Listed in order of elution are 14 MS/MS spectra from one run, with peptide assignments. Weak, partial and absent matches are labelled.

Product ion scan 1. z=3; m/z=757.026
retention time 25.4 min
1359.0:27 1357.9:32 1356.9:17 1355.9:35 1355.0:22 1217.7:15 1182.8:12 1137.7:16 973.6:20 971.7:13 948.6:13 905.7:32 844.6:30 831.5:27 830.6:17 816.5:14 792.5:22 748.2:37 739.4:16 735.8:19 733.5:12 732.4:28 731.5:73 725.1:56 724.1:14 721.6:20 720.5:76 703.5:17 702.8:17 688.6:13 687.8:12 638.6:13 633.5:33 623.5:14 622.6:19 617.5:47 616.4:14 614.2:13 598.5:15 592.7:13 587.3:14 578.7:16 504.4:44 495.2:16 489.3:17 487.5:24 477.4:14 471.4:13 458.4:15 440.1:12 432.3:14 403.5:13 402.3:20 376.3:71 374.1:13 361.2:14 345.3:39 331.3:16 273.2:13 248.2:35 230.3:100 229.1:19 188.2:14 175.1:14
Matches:
1. [+229.1629]-N[+0.9840]SGQNLEEDM[+15.9949]GQSEQK[+229.1629] | 99%
Peaks accounted for: 345.3 is b1, 376.3 is y1, 432.3 is b2, 471.4 is b3-H2O, 487.5 is b7²⁺ or y2-NH3, 489.3 is b3, 504.4 is y2, 617.5 is b4, 633.5 is y3, 703.5 is y4-NH3 or a5, 720.5 is y4, 721.6 is y4 M+1, 731.5 is b5, 732.4 is b5 M+1, 830.6 is y5-H2O, 831.5 is y5-NH3, 844.6 is b6, 905.7 is y6, 973.6 is b7, 1217.7 is b9

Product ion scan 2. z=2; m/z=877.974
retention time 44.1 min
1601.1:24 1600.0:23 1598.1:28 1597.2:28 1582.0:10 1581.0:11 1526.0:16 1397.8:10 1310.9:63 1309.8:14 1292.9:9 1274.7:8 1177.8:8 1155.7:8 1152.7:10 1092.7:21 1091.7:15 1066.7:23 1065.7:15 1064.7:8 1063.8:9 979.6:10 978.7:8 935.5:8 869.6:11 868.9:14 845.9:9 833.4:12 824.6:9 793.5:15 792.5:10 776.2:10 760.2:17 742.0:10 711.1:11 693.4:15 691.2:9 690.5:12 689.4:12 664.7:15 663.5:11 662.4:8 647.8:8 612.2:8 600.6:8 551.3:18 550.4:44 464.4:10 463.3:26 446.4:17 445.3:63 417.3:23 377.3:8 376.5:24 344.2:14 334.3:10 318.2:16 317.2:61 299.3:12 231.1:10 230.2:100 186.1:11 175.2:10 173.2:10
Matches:
1. [+229.1629]-SQPFSGEEISSK[+229.1629] picked at isotope +1 | 99%
Peaks accounted for: 317.2 is b1, 376.5 is y1, 377.3 is y1 M+1, 417.3 is a2, 445.3 is b2, 446.4 is b2 M+1, 463.3 is y2, 464.4 is y2 M+1, 550.4 is y3, 551.3 is y3 M+1, 663.5 is y4, 689.4 is b4, 792.5 is y5, 833.4 is b6, 978.7 is y7, 1065.7 is y8, 1091.7 is b8, 1274.7 is b10-NH3, 1309.8 is y10

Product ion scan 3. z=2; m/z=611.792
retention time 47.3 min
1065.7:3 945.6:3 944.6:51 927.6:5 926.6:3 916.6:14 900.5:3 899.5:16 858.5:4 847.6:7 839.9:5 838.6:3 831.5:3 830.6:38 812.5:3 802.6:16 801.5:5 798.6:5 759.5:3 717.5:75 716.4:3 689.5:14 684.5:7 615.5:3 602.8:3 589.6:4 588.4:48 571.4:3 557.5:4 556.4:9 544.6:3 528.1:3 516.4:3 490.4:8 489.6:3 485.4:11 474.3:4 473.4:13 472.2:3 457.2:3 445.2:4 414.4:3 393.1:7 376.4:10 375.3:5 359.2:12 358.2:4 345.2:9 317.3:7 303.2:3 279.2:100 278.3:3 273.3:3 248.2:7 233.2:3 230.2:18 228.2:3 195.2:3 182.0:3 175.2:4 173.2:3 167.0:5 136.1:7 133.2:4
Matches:
1. [+229.1629]-DQDELNPY | 99%
Peaks accounted for: 136.1 is imm(Y), 279.2 is y2, 317.3 is a1, 345.2 is b1, 375.3 is y3-H2O, 376.4 is y3-NH3, 473.4 is b2, 474.3 is b2 M+1, 571.4 is b3-NH3, 588.4 is b3, 589.6 is b3 M+1, 689.5 is a4, 717.5 is b4, 802.6 is a5, 812.5 is b5-H2O, 830.6 is b5, 831.5 is b5 M+1, 916.6 is a6, 926.6 is b6-H2O, 927.6 is b6-NH3, 944.6 is b6, 945.6 is b6 M+1

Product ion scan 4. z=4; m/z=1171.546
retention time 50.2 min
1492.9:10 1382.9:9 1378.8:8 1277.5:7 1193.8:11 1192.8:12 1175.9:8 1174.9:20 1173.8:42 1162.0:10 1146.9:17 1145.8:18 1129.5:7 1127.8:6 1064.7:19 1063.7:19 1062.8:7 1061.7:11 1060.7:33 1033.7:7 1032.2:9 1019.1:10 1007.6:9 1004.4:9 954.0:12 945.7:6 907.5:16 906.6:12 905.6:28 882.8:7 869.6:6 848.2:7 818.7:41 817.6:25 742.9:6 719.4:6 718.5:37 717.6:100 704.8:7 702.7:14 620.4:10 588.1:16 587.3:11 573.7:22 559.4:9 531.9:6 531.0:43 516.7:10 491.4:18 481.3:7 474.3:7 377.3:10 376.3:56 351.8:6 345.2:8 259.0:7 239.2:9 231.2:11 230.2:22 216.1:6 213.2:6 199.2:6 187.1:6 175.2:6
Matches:
1. [+229.1629]-K[+229.1629]DDEN[+0.9840]IPM[+15.9949]ETEETHLEETTESQQNGEEGTSTPEDK[+229.1629] picked at isotope +1 | 65%
2. [+229.1629]-K[+229.1629]DDENIPM[+15.9949]ETEETHLEETTESQQN[+0.9840]GEEGTSTPEDK[+229.1629] picked at isotope +1 | 15%
3. [+229.1629]-K[+229.1629]DDENIPM[+15.9949]ETEETHLEETTESQQNGEEGTSTPEDK[+229.1629] picked at isotope +2 | 5%
Peaks accounted for (top candidate): 351.8 is b2²⁺, 376.3 is y1, 377.3 is y1 M+1, 491.4 is y2, 588.1 is b6²⁺, 620.4 is y3, 702.7 is b2, 717.6 is y4, 718.5 is y4 M+1, 817.6 is b3, 818.7 is y5, 905.6 is y6, 906.6 is y6 M+1, 954.0 is b12²⁺, 1063.7 is y8, 1129.5 is b15²⁺, 1192.8 is y9, 1193.8 is y9 M+1, 1378.8 is y11, 1492.9 is y12

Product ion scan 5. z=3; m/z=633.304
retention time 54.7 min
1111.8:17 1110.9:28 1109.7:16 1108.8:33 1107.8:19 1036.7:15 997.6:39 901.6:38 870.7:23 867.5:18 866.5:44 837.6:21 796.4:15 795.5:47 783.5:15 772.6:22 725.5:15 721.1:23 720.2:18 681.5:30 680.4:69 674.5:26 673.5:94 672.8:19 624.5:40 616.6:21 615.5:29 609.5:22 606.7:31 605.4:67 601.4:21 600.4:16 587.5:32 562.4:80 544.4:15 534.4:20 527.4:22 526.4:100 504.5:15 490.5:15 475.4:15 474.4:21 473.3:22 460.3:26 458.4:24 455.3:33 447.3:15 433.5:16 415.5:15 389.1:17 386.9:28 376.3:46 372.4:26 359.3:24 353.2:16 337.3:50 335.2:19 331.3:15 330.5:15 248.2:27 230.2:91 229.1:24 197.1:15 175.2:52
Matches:
1. [+229.1629]-PGAAM[+15.9949]VEMADGYAVDR | 99%
Peaks accounted for: 175.2 is y1, 455.3 is b3, 460.3 is y4, 490.5 is y9-H2O²⁺, 526.4 is b4, 527.4 is b4 M+1, 673.5 is b5, 674.5 is b5 M+1, 680.4 is y6, 681.5 is y6 M+1, 720.2 is b12²⁺, 772.6 is b6, 795.5 is y7, 796.4 is y7 M+1, 866.5 is y8, 867.5 is y8 M+1, 901.6 is b7, 997.6 is y9

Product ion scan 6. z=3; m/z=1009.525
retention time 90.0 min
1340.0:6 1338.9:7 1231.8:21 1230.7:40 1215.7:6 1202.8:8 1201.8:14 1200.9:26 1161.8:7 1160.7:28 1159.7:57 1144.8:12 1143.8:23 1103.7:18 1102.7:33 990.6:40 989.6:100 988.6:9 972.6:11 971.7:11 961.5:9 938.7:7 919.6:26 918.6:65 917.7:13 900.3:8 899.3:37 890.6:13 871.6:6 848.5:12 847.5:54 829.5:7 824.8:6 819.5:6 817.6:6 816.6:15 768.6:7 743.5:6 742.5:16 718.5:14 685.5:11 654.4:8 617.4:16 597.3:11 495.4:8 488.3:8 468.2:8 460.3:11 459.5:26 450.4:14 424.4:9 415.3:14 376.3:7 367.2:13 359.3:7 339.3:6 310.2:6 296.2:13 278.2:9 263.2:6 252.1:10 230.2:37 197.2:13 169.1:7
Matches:
1. [+229.1629]-EEETEAAIGAPPTATEGPETK[+229.1629]PVLM | 99%
Peaks accounted for: 263.2 is y2, 359.3 is b1, 424.4 is b5²⁺, 459.5 is y4, 488.3 is b2, 495.4 is b7²⁺, 617.4 is b3, 718.5 is b4, 742.5 is y12-H2O²⁺, 816.6 is y5, 817.6 is y5 M+1, 819.5 is a5, 829.5 is b5-H2O, 847.5 is b5, 848.5 is b5 M+1, 899.3 is y15²⁺, 917.7 is y6, 918.6 is b6, 919.6 is b6 M+1, 971.7 is b7-H2O, 989.6 is b7, 990.6 is b7 M+1, 1102.7 is b8, 1103.7 is b8 M+1, 1143.8 is y8, 1144.8 is y8 M+1, 1159.7 is b9, 1160.7 is b9 M+1, 1200.9 is y9, 1201.8 is y9 M+1, 1230.7 is b10, 1231.8 is b10 M+1

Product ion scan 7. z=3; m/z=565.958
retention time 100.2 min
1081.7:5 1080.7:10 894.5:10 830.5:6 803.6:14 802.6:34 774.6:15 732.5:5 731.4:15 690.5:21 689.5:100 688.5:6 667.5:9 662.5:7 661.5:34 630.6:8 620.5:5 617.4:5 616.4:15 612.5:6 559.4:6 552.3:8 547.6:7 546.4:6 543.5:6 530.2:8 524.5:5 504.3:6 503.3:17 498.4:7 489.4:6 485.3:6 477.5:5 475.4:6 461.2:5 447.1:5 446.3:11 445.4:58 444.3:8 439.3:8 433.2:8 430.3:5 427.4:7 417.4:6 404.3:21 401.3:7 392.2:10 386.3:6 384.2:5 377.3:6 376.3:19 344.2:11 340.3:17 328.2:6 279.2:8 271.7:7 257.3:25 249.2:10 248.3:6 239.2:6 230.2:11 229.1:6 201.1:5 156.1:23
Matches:
1. [+229.1629]-NTPFLYDLVM[+15.9949]TH | 99%
Peaks accounted for: 156.1 is y1, 239.2 is y2-H2O, 257.3 is y2, 344.2 is b1, 386.3 is y3-H2O, 404.3 is y3, 417.4 is a2, 427.4 is b2-H2O, 445.4 is b2, 446.3 is b2 M+1, 485.3 is y4-H2O, 503.3 is y4, 616.4 is y5, 661.5 is a4, 689.5 is b4, 690.5 is b4 M+1, 731.4 is y6, 732.5 is y6 M+1, 774.6 is a5, 802.6 is b5, 803.6 is b5 M+1, 894.5 is y7, 1080.7 is b7, 1081.7 is b7 M+1

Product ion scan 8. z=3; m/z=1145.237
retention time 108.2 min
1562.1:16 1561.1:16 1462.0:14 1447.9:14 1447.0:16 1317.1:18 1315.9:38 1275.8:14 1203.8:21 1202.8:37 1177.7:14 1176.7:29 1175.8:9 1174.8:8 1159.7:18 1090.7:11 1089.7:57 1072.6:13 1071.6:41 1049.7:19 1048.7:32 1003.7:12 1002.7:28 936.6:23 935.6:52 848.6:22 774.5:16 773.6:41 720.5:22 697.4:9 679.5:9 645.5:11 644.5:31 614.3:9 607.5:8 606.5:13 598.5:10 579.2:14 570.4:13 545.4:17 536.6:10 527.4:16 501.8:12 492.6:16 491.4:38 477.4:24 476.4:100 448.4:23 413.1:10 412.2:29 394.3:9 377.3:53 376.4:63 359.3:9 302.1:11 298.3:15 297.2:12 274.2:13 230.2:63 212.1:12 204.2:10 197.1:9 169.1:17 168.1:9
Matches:
1. [+229.1629]-FVPAENDSILMNPAQDGEVQLSQNDDK[+229.1629] picked at isotope +1 | 95%
Peaks accounted for: 359.3 is y1-NH3, 376.4 is y1, 448.4 is a2, 476.4 is b2, 477.4 is b2 M+1, 491.4 is y2, 492.6 is y2 M+1, 545.4 is a3 or b8²⁺, 606.5 is y3, 644.5 is b4, 645.5 is b4 M+1, 720.5 is y4, 773.6 is b5, 774.5 is b5 M+1, 848.6 is y5, 935.6 is y6, 936.6 is y6 M+1, 1002.7 is b7, 1003.7 is b7 M+1, 1048.7 is y7, 1049.7 is y7 M+1, 1071.6 is b8-H2O, 1089.7 is b8, 1090.7 is b8 M+1, 1159.7 is y8-NH3, 1174.8 is a9, 1176.7 is y8, 1177.7 is y8 M+1, 1202.8 is b9, 1203.8 is b9 M+1, 1275.8 is y9, 1315.9 is b10, 1317.1 is b10 M+1, 1462.0 is y11, 1561.1 is b12, 1562.1 is b12 M+1

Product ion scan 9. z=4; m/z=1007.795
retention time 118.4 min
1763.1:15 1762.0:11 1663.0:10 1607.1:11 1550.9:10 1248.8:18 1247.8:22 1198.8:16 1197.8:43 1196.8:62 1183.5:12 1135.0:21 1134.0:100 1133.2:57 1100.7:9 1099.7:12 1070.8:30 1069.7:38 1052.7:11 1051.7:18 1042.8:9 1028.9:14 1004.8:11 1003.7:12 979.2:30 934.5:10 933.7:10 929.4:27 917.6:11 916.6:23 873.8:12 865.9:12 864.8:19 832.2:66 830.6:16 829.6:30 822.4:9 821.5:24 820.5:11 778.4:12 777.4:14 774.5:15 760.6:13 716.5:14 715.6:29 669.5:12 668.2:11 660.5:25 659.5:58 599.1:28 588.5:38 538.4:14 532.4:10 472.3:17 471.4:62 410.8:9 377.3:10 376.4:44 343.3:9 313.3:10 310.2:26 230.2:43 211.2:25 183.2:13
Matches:
1. [+229.1629]-LQPFNSSEDSTNLVPLVVESSK[+229.1629]PPEVDAPDK[+229.1629] picked at isotope +2 | 95%
Peaks accounted for: 343.3 is b1, 376.4 is y1, 377.3 is y1 M+1, 471.4 is b2, 472.3 is b2 M+1, 588.5 is y3, 599.1 is y9²⁺, 659.5 is y4, 660.5 is y4 M+1, 668.2 is b10²⁺, 715.6 is b4, 716.5 is b4 M+1, 774.5 is y5, 829.6 is b5, 830.6 is b5 M+1, 832.2 is b13²⁺, 864.8 is y12²⁺ or y20³⁺, 916.6 is b6, 917.6 is b6 M+1, 929.4 is y13²⁺, 1003.7 is b7, 1099.7 is y8, 1100.7 is y8 M+1, 1133.2 is y17²⁺, 1196.8 is y9, 1197.8 is y9 M+1, 1247.8 is b9, 1248.8 is b9 M+1, 1663.0 is b13, 1762.0 is b14

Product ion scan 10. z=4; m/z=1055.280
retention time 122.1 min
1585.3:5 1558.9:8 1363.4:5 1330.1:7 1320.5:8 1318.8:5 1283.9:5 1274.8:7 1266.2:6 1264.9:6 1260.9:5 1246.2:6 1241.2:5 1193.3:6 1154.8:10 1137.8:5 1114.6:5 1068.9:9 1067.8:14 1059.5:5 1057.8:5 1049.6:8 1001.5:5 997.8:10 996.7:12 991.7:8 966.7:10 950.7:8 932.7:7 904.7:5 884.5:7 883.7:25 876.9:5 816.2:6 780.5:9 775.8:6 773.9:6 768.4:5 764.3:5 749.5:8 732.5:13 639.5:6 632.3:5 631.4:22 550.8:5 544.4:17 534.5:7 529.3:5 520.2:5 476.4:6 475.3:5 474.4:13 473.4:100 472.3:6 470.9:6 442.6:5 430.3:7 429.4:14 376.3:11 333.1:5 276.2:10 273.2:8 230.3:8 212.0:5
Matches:
1. [+229.1629]-AQPLEDLASFQELSQTPGHTEELAN[+0.9840]GAADSFTSAPK[+229.1629] picked at isotope +1 | 75%
2. [+229.1629]-AQPLEDLASFQELSQ[+0.9840]TPGHTEELANGAADSFTSAPK[+229.1629] picked at isotope +1 | 10%
Peaks accounted for (top candidate): 376.3 is y1, 429.4 is b2, 473.4 is y2, 474.4 is y2 M+1, 544.4 is y3, 631.4 is y4, 632.3 is y4 M+1, 639.5 is b4, 732.5 is y5, 768.4 is b5, 883.7 is b6, 884.5 is b6 M+1, 966.7 is y7, 996.7 is b7, 1049.6 is b8-H2O, 1067.8 is b8, 1068.9 is b8 M+1, 1154.8 is b9, 1283.9 is b10-H2O, 1558.9 is b12

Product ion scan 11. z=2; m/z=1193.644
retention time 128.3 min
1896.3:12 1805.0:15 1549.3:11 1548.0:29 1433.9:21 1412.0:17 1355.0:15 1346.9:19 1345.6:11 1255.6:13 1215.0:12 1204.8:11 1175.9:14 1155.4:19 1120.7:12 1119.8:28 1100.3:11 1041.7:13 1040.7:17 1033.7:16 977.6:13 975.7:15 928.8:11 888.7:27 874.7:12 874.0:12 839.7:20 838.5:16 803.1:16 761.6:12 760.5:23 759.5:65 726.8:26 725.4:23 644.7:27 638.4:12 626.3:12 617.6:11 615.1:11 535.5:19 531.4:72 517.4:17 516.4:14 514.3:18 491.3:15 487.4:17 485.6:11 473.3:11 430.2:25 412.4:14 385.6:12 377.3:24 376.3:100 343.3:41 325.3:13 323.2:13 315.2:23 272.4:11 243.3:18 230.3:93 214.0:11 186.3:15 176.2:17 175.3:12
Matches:
1. [+229.1629]-LSTIDESGSILSDISFDK[+229.1629] picked at isotope +1 | 99%
Peaks accounted for: 315.2 is a1, 343.3 is b1, 376.3 is y1, 377.3 is y1 M+1, 412.4 is b2-H2O, 430.2 is b2, 473.3 is y2-H2O, 491.3 is y2, 531.4 is b3, 626.3 is b4-H2O, 638.4 is y3, 644.7 is b4, 725.4 is y4, 759.5 is b5, 760.5 is b5 M+1, 838.5 is y5, 888.7 is b6, 975.7 is b7, 1040.7 is y7, 1041.7 is y7 M+1, 1119.8 is b9, 1120.7 is b9 M+1, 1345.6 is b11, 1548.0 is b13

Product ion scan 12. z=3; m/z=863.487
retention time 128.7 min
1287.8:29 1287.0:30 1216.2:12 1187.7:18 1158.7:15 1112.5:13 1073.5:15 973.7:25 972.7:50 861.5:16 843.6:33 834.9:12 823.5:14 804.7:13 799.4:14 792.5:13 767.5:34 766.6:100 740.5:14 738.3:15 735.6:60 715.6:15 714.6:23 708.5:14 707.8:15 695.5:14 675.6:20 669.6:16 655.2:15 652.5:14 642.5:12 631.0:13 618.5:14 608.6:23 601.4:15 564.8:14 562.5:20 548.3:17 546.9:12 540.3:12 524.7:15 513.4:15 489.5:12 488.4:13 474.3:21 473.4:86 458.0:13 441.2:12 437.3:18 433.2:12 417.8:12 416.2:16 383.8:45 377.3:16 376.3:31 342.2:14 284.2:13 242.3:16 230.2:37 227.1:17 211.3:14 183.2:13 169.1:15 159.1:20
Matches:
1. [+229.1629]-EELIEEWQPEPLVPPVPK[+229.1629] picked at isotope +1 | 99%
Peaks accounted for: 159.1 is imm(W), 376.3 is y1, 383.8 is y5²⁺, 473.4 is y2, 474.3 is y2 M+1, 488.4 is b2, 601.4 is b3, 669.6 is y4, 714.6 is b4, 766.6 is y5, 767.5 is y5 M+1, 843.6 is b5, 972.7 is b6, 973.7 is b6 M+1, 1158.7 is b7

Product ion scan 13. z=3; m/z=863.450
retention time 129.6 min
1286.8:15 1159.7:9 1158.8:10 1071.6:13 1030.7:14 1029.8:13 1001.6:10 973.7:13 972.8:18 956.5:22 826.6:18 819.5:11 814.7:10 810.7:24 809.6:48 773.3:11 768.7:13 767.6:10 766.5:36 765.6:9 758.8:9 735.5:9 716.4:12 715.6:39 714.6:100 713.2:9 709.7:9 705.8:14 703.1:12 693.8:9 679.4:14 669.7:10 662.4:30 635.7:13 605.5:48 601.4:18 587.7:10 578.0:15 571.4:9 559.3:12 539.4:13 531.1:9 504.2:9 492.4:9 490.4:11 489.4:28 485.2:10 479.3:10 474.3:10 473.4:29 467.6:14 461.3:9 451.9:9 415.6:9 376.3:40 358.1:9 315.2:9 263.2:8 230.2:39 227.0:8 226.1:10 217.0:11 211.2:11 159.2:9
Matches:
1. [+229.1629]-DFLGFM[+15.9949]DTDSALSEVPQLK[+229.1629] picked at isotope +1 | 95%
Peaks accounted for: 376.3 is y1, 489.4 is y2, 490.4 is y2 M+1, 492.4 is b2, 605.5 is b3, 662.4 is b4, 714.6 is y4, 715.6 is y4 M+1, 809.6 is b5, 810.7 is b5 M+1, 956.5 is b6, 1029.8 is y7, 1071.6 is b7

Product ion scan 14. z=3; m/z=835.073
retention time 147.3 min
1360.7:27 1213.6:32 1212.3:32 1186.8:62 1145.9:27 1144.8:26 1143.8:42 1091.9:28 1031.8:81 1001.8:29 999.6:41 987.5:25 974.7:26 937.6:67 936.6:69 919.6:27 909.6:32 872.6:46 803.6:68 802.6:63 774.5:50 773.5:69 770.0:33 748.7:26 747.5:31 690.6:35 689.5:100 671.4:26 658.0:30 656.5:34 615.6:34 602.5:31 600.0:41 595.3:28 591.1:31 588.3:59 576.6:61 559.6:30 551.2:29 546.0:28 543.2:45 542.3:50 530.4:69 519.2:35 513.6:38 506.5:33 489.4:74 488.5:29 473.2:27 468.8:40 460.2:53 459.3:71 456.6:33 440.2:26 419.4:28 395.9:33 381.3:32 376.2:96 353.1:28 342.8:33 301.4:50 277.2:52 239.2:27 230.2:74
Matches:
1. [+229.1629]-QGDENYM[+15.9949]EFLEVLTEGLNR picked at isotope +1 | 99%
Peaks accounted for: 459.3 is y4, 530.4 is b3, 588.3 is y5, 671.4 is b9-H2O²⁺ or y6-H2O, 689.5 is y6, 690.6 is y6 M+1, 773.5 is b5, 802.6 is y7, 919.6 is b6-NH3, 936.6 is b6, 1143.8 is y10, 1144.8 is y10 M+1

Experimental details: Sample organism: Homo sapiens. Protease: trypsin. Data were collected with HCD fragmentation on Orbitrap Fusion. Fragment m/z values are accurate only to about 0.5.